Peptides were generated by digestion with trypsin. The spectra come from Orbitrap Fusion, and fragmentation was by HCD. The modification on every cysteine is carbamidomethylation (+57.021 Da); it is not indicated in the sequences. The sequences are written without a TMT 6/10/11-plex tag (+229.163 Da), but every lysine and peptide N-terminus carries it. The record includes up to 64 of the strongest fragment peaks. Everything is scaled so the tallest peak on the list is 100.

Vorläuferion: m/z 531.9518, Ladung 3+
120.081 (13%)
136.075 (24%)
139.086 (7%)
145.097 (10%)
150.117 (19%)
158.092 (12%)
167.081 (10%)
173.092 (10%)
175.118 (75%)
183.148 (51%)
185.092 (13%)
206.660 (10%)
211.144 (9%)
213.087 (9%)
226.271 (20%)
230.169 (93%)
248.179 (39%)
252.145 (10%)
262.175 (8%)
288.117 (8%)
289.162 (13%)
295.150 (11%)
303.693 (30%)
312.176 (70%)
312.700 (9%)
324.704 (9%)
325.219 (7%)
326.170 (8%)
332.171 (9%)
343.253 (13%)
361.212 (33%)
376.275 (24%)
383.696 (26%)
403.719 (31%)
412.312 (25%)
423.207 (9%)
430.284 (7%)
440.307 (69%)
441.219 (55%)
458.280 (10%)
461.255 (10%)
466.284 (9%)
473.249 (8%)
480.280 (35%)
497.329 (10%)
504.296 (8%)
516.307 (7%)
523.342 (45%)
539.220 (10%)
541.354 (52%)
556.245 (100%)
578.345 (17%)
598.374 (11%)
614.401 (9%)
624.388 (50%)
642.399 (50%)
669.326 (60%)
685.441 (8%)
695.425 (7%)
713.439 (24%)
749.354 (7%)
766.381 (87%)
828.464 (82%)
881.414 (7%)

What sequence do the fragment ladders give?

A precursor at m/z 531.9518 with charge 3+ means a neutral mass of 1592.834 Da.

Series: y; read from: C-terminus; start: water plus a proton (19.018):
y1 175.118: +156.100 = R
y2 312.176: +137.058 = H
y3 441.219: +129.043 = E
y4 556.245: +115.026 = D
y5 669.326: +113.081 = L/I
y6 766.381: +97.055 = P
y7 881.414: +115.033 = D
Last y -> MH+ (whole peptide): 712.43 = an unresolved gap

Reading from the N-terminal end, the b series starts at a proton (1.007):
b2 440.307: +439.300 = possibly L/I + P, after taking off the terminal +229.16
b3 541.354: +101.047 = T
b4 642.399: +101.045 = T
b5 713.439: +71.040 = A
b6 828.464: +115.025 = D

From these steps alone: <gap 439.300>TTADPLDEHR. Each L may be isoleucine.

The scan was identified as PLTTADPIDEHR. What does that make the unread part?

[TMT6plex]-PL accounts for the 439.300 gap (calc. 439.300).
Whole peptide: calculated 1592.836 Da, measured 1592.834.

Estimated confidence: confident, 99%
Matched peaks:
175.118	y1
312.176	y2
441.219	y3
556.245	y4
669.326	y5
766.381	y6
383.696	y6++
881.414	y7
440.307	b2
541.354	b3
642.399	b4
713.439	b5
828.464	b6
158.092	y1-NH3
295.150	y2-NH3
423.207	y3-H2O
539.220	y4-NH3
749.354	y6-NH3
523.342	b3-H2O
624.388	b4-H2O
695.425	b5-H2O
412.312	a2
614.401	a4
685.441	a5
145.097	internal TA-CO
173.092	internal TA
183.148	internal PI-CO
185.092	internal DP-CO
211.144	internal PI
213.087	internal DP
288.117	internal TAD
326.170	internal DPI
230.169	cleaved tag